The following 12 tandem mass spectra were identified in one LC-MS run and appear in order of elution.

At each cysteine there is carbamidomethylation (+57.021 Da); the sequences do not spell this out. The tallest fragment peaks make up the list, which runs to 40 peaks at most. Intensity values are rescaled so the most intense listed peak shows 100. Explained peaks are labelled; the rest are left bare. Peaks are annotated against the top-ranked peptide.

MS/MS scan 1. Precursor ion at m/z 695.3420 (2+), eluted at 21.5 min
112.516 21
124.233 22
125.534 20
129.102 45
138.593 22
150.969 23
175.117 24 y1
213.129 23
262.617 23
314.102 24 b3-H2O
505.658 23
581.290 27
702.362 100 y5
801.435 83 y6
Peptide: DTDEKVYVQHR
Reliability: 90%
Competing matches: none found
Backbone bonds with an ion: 3 of 10 | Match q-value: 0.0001

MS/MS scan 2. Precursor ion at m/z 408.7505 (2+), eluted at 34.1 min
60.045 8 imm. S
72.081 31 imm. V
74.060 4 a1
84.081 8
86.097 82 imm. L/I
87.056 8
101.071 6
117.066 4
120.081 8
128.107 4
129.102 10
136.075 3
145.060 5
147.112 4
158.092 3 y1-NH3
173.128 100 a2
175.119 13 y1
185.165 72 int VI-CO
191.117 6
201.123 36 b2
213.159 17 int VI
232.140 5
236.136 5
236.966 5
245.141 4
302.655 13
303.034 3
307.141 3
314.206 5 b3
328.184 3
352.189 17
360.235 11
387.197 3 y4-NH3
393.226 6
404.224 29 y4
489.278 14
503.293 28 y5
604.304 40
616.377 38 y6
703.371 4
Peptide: TVIVSAAR
Reliability: 99%
Competing matches: none found
Backbone bonds with an ion: 4 of 7 | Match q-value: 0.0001

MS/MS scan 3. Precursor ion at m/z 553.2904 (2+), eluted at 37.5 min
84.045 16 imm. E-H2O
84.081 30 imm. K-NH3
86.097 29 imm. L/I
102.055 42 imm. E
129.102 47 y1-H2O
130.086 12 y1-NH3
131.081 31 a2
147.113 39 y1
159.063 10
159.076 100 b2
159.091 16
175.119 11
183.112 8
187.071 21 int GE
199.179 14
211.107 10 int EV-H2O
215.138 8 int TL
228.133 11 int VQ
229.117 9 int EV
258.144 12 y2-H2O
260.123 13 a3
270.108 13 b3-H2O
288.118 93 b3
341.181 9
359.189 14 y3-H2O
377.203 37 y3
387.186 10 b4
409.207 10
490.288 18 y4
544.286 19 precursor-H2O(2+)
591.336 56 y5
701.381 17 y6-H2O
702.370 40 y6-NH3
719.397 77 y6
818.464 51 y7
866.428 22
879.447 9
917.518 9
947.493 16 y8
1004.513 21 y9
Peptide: TGEVQTLTEK
Reliability: 99%
Competing matches: none found
Backbone bonds with an ion: 8 of 9 | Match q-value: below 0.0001

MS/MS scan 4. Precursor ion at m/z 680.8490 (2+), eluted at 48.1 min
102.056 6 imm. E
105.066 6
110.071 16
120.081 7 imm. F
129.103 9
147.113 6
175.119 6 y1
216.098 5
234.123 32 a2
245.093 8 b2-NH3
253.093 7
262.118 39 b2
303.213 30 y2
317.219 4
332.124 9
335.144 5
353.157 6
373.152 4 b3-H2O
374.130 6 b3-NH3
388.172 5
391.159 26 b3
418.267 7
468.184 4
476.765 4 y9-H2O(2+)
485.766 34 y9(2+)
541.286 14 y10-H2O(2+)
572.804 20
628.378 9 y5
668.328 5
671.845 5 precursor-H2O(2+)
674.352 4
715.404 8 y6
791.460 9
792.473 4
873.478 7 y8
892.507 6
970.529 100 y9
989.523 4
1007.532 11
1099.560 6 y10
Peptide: NFEPGTSPLDKR
Reliability: 99%
Competing matches: none found
Backbone bonds with an ion: 7 of 11 | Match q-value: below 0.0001

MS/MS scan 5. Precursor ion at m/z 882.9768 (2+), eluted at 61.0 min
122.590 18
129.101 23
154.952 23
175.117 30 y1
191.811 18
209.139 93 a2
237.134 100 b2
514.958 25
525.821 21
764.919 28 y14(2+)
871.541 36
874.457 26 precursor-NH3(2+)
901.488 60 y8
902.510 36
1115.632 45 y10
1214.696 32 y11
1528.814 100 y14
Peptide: HVGQEVTIGAWVANKR
Reliability: 90%
Competing matches: none found
Backbone bonds with an ion: 5 of 15 | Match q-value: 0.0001

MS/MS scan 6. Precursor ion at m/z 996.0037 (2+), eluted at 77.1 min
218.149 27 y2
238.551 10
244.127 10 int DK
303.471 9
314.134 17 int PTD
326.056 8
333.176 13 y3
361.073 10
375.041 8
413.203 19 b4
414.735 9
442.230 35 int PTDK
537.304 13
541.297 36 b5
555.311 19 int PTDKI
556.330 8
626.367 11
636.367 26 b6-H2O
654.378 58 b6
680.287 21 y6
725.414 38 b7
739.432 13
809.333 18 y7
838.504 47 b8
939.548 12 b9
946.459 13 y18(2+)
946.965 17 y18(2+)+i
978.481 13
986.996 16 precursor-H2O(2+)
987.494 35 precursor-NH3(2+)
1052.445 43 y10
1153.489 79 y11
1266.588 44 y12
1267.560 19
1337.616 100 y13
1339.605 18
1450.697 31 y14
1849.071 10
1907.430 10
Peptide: VPTDKIAITGSVESMEDAK
Reliability: 99%
Competing matches: none found
Backbone bonds with an ion: 11 of 18 | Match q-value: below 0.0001

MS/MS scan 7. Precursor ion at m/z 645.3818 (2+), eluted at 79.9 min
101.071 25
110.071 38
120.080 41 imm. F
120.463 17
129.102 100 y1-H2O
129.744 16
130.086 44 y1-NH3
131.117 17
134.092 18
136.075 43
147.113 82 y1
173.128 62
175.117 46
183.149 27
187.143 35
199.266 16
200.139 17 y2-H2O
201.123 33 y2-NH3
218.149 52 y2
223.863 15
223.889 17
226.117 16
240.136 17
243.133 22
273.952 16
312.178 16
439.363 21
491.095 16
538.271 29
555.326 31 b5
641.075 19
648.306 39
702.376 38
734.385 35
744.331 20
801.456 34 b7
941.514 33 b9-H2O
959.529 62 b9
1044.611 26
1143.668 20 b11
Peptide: IRAVDFVGTIAK
Reliability: 90%
Competing matches: none found
Backbone bonds with an ion: 5 of 11 | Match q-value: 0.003

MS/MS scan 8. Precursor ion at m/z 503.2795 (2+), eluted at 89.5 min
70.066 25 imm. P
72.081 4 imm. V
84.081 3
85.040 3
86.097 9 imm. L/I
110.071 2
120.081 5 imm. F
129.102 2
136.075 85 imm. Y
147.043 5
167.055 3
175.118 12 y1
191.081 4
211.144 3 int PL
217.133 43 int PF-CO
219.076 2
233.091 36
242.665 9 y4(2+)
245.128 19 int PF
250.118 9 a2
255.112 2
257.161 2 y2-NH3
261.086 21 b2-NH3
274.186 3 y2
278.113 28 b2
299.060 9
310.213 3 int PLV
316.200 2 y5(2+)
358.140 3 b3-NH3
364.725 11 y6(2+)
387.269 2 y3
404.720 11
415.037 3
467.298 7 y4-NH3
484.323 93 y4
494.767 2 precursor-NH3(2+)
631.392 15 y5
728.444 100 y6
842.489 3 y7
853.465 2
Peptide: YNPFPLVR
Reliability: 99%
Competing matches: none found
Backbone bonds with an ion: 7 of 7 | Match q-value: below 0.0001

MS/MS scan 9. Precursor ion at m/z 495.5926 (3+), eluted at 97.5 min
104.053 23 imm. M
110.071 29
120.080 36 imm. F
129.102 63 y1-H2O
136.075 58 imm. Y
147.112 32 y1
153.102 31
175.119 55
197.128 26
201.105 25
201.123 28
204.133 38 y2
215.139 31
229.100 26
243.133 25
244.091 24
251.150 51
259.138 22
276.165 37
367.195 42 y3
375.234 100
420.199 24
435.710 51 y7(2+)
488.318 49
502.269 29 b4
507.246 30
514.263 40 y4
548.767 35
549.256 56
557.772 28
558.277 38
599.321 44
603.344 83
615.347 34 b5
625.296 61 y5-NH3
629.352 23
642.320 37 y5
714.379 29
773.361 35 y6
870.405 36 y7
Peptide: MKIEIPMQFYGK
Reliability: 99%
Competing matches: none found
Backbone bonds with an ion: 8 of 11 | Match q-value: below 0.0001

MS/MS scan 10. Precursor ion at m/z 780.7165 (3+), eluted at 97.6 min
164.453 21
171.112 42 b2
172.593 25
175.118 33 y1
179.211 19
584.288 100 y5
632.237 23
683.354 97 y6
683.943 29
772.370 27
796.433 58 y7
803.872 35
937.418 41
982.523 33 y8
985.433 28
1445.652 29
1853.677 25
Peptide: LGVTGGSYGGFM(ox)TNWIVGHTNR
Reliability: 90%
Competing matches: none found
Backbone bonds with an ion: 6 of 21 | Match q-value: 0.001

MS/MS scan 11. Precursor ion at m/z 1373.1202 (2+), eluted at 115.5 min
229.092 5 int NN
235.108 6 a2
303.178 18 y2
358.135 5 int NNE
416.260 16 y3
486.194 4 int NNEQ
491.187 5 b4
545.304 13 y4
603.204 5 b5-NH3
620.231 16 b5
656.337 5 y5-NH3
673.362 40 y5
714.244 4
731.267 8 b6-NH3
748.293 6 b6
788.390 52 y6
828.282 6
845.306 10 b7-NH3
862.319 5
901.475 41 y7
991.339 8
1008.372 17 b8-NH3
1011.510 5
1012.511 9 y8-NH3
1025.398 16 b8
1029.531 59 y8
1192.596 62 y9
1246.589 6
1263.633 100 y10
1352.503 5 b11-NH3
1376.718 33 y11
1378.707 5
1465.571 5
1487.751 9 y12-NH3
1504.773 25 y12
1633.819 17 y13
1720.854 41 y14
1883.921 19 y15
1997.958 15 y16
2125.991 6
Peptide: DFNNEQNYSEQIAYQIDQEIQR
Reliability: 99%
Competing matches: none found
Backbone bonds with an ion: 17 of 21 | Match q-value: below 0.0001

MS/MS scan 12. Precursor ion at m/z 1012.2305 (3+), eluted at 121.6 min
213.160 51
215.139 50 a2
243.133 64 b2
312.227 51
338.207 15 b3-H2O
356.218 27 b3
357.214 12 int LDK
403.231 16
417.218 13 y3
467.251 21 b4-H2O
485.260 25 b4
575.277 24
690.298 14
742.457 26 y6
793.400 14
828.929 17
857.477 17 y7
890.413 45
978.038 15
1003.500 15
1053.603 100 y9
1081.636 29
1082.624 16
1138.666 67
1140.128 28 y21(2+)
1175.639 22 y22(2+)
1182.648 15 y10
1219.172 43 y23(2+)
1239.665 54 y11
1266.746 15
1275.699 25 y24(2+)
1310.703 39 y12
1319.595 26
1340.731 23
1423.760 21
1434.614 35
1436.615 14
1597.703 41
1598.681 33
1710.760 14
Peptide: EILELSAGSIIELDKLAGEPVDILVNQR
Reliability: 90%
Competing matches: none found
Backbone bonds with an ion: 13 of 27 | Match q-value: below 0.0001
Probable co-eluting peptide: LVVLYDSNDISLDGDLDR [z=2] - b2 213.160, b3 312.227, y3 403.231, y5 575.277, y8 890.413, y9 1003.500, y12 1319.595, y14 1597.703

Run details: Sampled organism(s): Bacillus atrophaeus ATCC 9372. Conditions of this sample: strain: ATCC 9372; material: spores; extract: SDS-PAGE single band, trypsin digest. The proteins underwent trypsin digestion. Spectra were acquired on Q Exactive HF.